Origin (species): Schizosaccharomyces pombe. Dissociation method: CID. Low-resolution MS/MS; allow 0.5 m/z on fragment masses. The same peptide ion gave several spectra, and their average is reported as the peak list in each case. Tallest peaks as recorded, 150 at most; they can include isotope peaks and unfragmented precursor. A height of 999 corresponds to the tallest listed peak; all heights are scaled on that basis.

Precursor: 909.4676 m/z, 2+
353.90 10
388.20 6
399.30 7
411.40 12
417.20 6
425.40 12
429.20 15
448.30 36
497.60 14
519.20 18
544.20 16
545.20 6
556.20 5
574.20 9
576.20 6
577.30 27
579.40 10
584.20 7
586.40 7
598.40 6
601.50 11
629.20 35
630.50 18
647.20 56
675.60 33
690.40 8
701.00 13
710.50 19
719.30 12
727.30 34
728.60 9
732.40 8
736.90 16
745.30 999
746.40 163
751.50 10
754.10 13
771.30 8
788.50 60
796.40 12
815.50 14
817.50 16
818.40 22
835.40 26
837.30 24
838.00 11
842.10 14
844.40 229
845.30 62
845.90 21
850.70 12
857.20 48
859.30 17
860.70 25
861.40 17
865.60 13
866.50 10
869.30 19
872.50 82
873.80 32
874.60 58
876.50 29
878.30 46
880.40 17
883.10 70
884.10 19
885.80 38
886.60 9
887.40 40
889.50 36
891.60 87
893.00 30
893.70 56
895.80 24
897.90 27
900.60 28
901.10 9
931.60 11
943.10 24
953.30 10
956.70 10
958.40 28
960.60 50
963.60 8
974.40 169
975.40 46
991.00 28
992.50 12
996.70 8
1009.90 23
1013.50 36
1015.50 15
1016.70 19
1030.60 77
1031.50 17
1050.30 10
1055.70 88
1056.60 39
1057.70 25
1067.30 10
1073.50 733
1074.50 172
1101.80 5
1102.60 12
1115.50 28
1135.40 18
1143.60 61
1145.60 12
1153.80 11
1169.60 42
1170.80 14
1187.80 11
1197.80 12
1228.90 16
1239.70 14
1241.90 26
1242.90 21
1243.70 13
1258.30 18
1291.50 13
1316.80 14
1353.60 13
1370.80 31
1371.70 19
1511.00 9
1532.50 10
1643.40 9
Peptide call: AIDLYVLDAVPAEGSER - 0.99
Mods: none
Elemental formula: C80H128N20O28
Monoisotopic mass: 1816.9207 Da
Cleavages seen: 6 of 16
Taxon: Schizosaccharomyces pombe
Residues the ladder does not order: A1-V6, D8-A9, P11-A12, G14-R17
Peaks accounted for: y4 448.30 | y5 577.30 | y7-H2O 727.30 | y7 745.30 | y7 isotope 746.40 | b7 788.50 | y8 844.40 | y8 isotope 845.30 | parent-H2O++ 900.60 | b9 974.40 | b9 isotope 975.40 | y10-NH3 1013.50 | y10 1030.60 | y10 isotope 1031.50 | b10-H2O 1055.70 | b10-H2O isotope 1056.60 | b10 1073.50 | b10 isotope 1074.50 | y11 1143.60 | b13 1370.80 | b13 isotope 1371.70